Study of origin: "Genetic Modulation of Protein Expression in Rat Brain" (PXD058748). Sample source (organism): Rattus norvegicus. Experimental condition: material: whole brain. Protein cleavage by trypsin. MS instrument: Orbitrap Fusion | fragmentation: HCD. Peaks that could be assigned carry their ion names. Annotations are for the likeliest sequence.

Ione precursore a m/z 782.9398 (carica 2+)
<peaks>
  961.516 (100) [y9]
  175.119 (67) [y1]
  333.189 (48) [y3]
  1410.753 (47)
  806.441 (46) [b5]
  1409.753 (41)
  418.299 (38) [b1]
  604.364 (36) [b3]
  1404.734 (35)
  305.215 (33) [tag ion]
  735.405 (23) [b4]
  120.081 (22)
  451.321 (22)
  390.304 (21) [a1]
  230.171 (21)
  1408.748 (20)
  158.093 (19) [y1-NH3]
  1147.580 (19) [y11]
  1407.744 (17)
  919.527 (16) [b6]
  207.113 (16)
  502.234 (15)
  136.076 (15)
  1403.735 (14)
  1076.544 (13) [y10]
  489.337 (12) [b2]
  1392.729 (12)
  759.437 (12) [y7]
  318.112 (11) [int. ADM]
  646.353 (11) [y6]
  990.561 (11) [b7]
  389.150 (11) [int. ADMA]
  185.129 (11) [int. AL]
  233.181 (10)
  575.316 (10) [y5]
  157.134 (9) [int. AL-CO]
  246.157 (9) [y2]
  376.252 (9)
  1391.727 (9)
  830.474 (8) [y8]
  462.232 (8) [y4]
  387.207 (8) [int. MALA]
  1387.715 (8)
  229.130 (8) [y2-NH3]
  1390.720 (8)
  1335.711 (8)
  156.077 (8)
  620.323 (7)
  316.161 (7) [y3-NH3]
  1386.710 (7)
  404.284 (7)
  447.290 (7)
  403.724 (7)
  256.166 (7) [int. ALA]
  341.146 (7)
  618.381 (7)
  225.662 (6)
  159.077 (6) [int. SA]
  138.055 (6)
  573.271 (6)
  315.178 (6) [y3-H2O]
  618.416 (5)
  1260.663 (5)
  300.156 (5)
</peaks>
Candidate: [TMTpro]-LADMALALESAR, 99%
Modified residues: a TMTpro tag on the N-terminus | Formula: C61[13C]7H118N16[15N]2O21S | Monoisotopic mass: 1563.8615 Da | Error: +2.3 ppm | Bonds covered: 11 of 11 | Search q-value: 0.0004 | From protein: Short-chain specific acyl-CoA dehydrogenase, mitochondrial (Acads, P15651) | Residues: 314-325 | Residues whose order the peaks leave open: none